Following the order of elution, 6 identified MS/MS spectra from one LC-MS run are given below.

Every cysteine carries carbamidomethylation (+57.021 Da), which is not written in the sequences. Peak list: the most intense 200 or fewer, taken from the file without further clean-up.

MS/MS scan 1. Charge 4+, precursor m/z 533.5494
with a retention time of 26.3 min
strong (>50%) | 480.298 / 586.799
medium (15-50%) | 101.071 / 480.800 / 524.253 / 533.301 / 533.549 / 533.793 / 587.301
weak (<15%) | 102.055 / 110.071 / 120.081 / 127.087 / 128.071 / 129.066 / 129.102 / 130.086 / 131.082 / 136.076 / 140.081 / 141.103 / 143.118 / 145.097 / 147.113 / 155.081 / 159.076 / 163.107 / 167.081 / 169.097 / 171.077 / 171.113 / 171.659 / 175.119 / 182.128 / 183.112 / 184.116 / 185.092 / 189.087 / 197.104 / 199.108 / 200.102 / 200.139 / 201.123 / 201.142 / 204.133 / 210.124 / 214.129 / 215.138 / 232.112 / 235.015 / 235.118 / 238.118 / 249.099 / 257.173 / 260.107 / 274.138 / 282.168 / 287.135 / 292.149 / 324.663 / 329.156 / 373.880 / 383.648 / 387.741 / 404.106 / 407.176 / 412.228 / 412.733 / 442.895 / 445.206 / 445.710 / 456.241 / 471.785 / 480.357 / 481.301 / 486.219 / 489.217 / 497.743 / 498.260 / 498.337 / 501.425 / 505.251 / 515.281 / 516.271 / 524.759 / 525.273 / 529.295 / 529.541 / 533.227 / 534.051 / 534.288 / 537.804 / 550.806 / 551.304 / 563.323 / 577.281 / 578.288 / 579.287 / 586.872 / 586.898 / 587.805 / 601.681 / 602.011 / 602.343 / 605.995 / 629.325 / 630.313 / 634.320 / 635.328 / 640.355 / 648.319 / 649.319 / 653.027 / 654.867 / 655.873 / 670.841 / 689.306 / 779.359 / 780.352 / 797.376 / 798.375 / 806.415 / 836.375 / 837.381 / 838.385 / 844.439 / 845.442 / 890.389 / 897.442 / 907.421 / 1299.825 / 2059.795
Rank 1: GRDPGALRPHDPAHRPLLR, 90%
Error: +0.6 ppm
Share of listed intensity explained: 54%
Residues the ladder does not order: G1-R2, P4-R8, P9-H10, P12-A13, H14-R15, P16-L18
Fragment ions: y1 at 175.119, y4 at 498.337, y8 2+ at 480.298, y9 2+ at 537.804, y11 2+ at 654.867, y16 3+ at 601.681, b2 at 214.129, b3 at 329.156, b8 2+ at 412.228, b10 2+ at 529.295, b11 2+ at 586.799, b13 2+ at 670.841, b18 3+ at 653.027, y6-NH3 2+ at 387.741, y8-NH3 2+ at 471.785, b2-NH3 at 197.104, b8-NH3 at 806.415, parent 4+ at 533.549, internal-GA-CO at 101.071, internal-PG-CO at 127.087, internal-GA at 129.066, internal-PA-CO at 141.103, internal-PG at 155.081, internal-PA at 169.097, internal-PH at 235.118, immonium H at 110.071, b8 2+ 13C at 412.733, y8 2+ 13C at 480.800, y8 2+ 13C2 at 481.301, b11 2+ 13C at 587.301, b11 2+ 13C2 at 587.805, y16 3+ 13C at 602.011, y16 3+ 13C2 at 602.343

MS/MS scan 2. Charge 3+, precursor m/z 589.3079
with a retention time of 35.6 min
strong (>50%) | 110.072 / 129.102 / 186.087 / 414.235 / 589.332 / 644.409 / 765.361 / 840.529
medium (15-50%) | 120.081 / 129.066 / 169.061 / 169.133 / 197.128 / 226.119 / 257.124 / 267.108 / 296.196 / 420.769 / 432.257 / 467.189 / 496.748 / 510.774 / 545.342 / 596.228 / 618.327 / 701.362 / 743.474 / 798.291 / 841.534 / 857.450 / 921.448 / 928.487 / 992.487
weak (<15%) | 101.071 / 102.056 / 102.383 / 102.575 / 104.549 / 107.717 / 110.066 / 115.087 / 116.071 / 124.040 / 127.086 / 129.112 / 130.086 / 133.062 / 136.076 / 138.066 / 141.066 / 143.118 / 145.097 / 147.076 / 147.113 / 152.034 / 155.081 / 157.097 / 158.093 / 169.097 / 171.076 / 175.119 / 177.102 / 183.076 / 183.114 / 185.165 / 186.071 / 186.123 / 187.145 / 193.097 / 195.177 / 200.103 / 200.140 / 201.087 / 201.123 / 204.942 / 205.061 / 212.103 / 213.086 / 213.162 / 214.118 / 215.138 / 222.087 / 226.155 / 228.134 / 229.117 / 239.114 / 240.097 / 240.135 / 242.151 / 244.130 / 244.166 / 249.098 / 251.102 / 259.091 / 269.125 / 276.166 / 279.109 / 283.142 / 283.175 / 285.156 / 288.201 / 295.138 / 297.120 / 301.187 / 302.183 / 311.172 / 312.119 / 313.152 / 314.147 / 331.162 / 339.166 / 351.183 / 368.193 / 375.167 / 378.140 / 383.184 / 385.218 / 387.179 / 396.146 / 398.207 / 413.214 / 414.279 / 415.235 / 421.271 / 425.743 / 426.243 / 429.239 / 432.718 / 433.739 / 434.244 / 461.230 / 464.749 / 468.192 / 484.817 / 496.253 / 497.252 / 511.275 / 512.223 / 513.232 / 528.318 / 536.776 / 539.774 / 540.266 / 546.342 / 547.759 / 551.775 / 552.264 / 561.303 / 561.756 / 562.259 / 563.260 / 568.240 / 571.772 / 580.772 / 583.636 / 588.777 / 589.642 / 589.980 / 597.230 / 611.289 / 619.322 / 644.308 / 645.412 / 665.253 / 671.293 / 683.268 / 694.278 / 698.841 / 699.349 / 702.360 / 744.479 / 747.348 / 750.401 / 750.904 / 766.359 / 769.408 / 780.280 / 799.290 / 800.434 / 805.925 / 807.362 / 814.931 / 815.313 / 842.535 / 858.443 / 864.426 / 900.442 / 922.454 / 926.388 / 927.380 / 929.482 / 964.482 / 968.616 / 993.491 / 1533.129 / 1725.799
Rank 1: HEEAESDKPVVIGSIR, 99%
Error: +0.7 ppm
Share of listed intensity explained: 33%
Residues the ladder does not order: G13-S14
Fragment ions: y1 at 175.119, y2 at 288.201, y4 at 432.257, y5 at 545.342, y6 at 644.409, y7 at 743.474, y8 at 840.529, y8 2+ at 420.769, y9 at 968.616, y9 2+ at 484.817, y14 2+ at 750.401, y15 2+ at 814.931, b2 at 267.108, b3 at 396.146, b4 at 467.189, b5 at 596.228, b6 at 683.268, b7 at 798.291, b8 at 926.388, b9 2+ at 512.223, b10 2+ at 561.756, b11 2+ at 611.289, y1-NH3 at 158.093, y5-NH3 at 528.318, y15-H2O 2+ at 805.925, b2-H2O at 249.098, b3-H2O at 378.140, b6-H2O at 665.253, b7-H2O at 780.280, a2 at 239.114, a5 at 568.240, parent-NH3 3+ at 583.636, internal-PVV at 296.196, internal-SDK-H2O at 313.152, internal-SDK at 331.162, immonium E at 102.056, immonium H at 110.072, immonium R at 129.112, y8 2+ 13C at 421.271, b4 13C at 468.192, y5 13C at 546.342, b10 2+ 13C at 562.259, b5 13C at 597.230, y6 13C at 645.412, y7 13C at 744.479, y14 2+ 13C at 750.904, b7 13C at 799.290, y8 13C at 841.534, y8 13C2 at 842.535

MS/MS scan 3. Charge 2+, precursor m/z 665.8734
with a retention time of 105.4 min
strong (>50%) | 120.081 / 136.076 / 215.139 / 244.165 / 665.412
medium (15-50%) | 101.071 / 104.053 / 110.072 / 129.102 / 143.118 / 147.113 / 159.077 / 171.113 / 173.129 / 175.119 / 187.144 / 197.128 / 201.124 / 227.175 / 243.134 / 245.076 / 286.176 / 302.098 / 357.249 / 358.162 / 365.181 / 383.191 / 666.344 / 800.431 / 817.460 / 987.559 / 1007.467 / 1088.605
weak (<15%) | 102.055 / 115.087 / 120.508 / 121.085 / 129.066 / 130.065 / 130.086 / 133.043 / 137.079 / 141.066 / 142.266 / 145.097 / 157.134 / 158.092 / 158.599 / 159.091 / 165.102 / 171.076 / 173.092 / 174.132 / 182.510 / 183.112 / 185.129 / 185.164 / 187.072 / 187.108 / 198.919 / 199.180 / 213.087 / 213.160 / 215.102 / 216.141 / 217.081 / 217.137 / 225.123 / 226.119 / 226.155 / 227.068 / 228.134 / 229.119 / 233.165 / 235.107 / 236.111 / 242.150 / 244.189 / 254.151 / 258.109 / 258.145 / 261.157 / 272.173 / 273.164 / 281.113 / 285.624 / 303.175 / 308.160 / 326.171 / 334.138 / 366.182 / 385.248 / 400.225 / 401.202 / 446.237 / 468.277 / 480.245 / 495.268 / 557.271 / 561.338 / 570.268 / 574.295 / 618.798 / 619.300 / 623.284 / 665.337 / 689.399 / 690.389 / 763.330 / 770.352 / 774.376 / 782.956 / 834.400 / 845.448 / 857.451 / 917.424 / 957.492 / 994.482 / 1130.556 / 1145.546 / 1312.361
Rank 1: ELTGIQQGFLPK, 99%
Error: +2.2 ppm
Share of listed intensity explained: 38%
Residues the ladder does not order: E1-L2, G8-F9
Fragment ions: y1 at 147.113, y2 at 244.165, y3 at 357.249, y5 at 561.338, y6 at 689.399, y7 at 817.460, y9 at 987.559, y10 at 1088.605, b2 at 243.134, b4 at 401.202, y1-H2O at 129.102, y1-NH3 at 130.086, y2-H2O at 226.155, y7-NH3 at 800.431, b2-H2O at 225.123, b3-H2O at 326.171, b4-H2O at 383.191, a1 at 102.055, a2 at 215.139, internal-QGFL at 446.237, immonium Q at 101.071, immonium F at 120.081, immonium F 13C at 121.085, a2 13C at 216.141

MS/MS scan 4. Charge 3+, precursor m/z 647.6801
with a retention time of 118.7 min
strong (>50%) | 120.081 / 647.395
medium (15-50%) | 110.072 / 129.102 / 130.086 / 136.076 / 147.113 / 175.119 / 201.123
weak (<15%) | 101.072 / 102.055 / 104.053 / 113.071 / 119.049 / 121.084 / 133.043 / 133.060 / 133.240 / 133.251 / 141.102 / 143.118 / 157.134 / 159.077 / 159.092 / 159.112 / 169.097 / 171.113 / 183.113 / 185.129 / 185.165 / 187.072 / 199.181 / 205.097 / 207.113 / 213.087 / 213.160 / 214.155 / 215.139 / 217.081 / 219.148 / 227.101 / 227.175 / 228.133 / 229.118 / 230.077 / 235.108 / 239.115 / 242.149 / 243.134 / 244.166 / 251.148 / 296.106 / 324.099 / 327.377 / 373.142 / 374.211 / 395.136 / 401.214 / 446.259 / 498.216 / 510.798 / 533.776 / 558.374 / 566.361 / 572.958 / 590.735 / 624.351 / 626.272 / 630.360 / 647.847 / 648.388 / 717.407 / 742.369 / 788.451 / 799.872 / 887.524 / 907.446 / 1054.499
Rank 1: TVHCQPAIFVASLAAVEK, 99%
Error: -0.3 ppm
Share of listed intensity explained: 49%
Residues the ladder does not order: T1-V2, H3-C4, P6-I8, S12-A14, A15-E17
Fragment ions: y1 at 147.113, y4 at 446.259, y7 at 717.407, y8 at 788.451, y9 at 887.524, b2 at 201.123, b4 at 498.216, b5 at 626.272, b8 at 907.446, b9 at 1054.499, y1-H2O at 129.102, y1-NH3 at 130.086, b2-H2O at 183.113, internal-PA-CO at 141.102, internal-VA-CO at 143.118, internal-AI-CO at 157.134, internal-AS at 159.077, internal-PA at 169.097, internal-VA at 171.113, internal-AI at 185.129, internal-VE at 229.118, internal-AAV at 242.149, immonium Q at 101.072, immonium E at 102.055, immonium H at 110.072, immonium F at 120.081, immonium C(cam) at 133.043, immonium F 13C at 121.084

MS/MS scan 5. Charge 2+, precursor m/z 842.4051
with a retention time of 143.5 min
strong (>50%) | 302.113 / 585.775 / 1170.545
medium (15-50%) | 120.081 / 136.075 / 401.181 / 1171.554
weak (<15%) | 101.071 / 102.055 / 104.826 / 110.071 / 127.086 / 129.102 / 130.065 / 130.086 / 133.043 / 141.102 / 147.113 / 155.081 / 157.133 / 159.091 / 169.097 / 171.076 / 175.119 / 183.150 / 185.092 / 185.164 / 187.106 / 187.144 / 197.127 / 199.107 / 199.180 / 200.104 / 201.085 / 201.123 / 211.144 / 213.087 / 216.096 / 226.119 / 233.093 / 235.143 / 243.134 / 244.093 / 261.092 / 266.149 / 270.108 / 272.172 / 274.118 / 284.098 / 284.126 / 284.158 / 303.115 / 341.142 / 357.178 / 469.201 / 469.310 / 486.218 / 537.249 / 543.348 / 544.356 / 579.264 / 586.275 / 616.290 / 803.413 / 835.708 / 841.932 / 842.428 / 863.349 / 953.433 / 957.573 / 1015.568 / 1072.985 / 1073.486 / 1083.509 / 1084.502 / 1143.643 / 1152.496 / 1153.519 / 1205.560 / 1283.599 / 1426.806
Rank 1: DWVIPPISCPENEK, 99%
Error: -1.0 ppm
Share of listed intensity explained: 66%
Residues the ladder does not order: D1-W2, P6-I7, S8-C9, P10-E13
Fragment ions: y1 at 147.113, y5 at 616.290, y7 at 863.349, y9 at 1073.486, y9 2+ at 537.249, y10 at 1170.545, y10 2+ at 585.775, b2 at 302.113, b3 at 401.181, y1-H2O at 129.102, y1-NH3 at 130.086, y10-NH3 at 1153.519, a2 at 274.118, internal-IP-CO at 183.150, internal-IS at 201.123, internal-IP at 211.144, internal-EN-CO at 216.096, internal-EN at 244.093, immonium E at 102.055, immonium C(cam) at 133.043, immonium W at 159.091, b2 13C at 303.115, y10 2+ 13C at 586.275, y10 13C at 1171.554
Likely interfering peptide: APGDQAWTQALPSVIK, 2+, precursor 841.45. Ions: b2 at 169.097, b3 at 226.119, b4 at 341.142, b5 at 469.201, y5 at 543.348

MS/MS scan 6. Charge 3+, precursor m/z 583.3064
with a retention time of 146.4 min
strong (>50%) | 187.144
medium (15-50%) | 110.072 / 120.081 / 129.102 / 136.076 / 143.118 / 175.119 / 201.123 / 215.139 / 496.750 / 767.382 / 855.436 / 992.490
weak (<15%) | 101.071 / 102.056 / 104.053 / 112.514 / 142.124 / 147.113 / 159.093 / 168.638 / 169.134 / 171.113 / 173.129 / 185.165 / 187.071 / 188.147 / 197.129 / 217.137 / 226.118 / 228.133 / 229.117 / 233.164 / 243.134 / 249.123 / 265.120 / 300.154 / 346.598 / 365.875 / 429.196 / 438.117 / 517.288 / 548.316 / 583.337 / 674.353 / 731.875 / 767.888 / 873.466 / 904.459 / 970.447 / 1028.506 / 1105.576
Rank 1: TIADLELHYQEFIR, 99%
Error: +1.9 ppm
Share of listed intensity explained: 74%
Residues the ladder does not order: T1-I2, L5-E6, Y9-I13
Fragment ions: y1 at 175.119, y6 at 855.436, y7 at 992.490, y7 2+ at 496.750, y8 at 1105.576, y10 2+ at 674.353, y11 2+ at 731.875, y12 2+ at 767.382, b2 at 215.139, b2-H2O at 197.129, a2 at 187.144, internal-AD at 187.071, internal-DL-CO at 201.123, internal-DL at 229.117, internal-LE at 243.134, internal-IAD at 300.154, internal-ADLE at 429.196, immonium Q at 101.071, immonium E at 102.056, immonium H at 110.072, immonium F at 120.081, immonium Y at 136.076, a2 13C at 188.147, y12 2+ 13C at 767.888

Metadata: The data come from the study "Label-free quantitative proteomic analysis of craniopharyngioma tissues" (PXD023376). Sample origin: Homo sapiens. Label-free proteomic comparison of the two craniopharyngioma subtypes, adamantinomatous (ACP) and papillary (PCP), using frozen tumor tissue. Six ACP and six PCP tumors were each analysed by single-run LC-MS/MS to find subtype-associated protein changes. The digesting enzyme was trypsin. These are HCD spectra acquired on Q Exactive Plus.